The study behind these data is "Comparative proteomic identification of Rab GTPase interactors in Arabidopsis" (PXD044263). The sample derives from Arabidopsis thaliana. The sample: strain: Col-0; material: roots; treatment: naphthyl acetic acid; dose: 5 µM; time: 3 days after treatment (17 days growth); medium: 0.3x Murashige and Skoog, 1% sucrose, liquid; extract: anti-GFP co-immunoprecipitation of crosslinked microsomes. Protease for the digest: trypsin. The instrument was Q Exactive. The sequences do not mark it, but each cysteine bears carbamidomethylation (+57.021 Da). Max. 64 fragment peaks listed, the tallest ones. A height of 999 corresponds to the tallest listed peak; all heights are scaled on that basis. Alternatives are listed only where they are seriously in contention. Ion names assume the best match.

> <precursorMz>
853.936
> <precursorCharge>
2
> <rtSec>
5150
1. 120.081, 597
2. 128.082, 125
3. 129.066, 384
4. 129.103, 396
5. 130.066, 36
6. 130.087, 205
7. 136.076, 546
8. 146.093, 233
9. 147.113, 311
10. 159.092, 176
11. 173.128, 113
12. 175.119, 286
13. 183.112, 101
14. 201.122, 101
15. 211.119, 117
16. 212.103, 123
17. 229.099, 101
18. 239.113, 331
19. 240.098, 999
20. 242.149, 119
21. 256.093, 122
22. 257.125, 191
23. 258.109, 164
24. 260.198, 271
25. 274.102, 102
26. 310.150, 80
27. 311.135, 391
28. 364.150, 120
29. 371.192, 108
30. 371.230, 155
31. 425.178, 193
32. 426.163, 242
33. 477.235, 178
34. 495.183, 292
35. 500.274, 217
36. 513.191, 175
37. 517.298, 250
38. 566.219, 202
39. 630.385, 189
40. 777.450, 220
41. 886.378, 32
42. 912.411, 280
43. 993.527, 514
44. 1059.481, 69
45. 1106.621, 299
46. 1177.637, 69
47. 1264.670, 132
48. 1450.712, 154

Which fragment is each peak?
147.113: y1 +K, 260.198: y2 +I, 517.298: y4 +QE, 630.385: y5 +L, 777.450: y6 +F, 993.527: y8 +SE, 1106.621: y9 +L, 1177.637: y10 +A, 1264.670: y11 +S, 257.125: b2 +QQ, 129.103: y1-H2O, 130.087: y1-NH3, 371.230: y3-H2O, 500.274: y4-NH3, 239.113: b2-H2O, 240.098: b2-NH3, 310.150: b3-H2O, 311.135: b3-NH3, 425.178: b4-H2O, 426.163: b4-NH3, 513.191: b5-NH3, 912.411: b9-H2O, 1059.481: b10-H2O, 173.128: int LS-CO, 183.112: int LS-H2O, 201.122: int LS, 242.149: int LQ, 256.093: int ADS-H2O, 258.109: int QE, 274.102: int ADS, 364.150: int SEF, 371.192: int LQE, 477.235: int LSEF, 120.081: imm(F)

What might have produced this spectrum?
QQADSALSEFLQEIK
Posterior probability: 99%
Other possibilities: n/a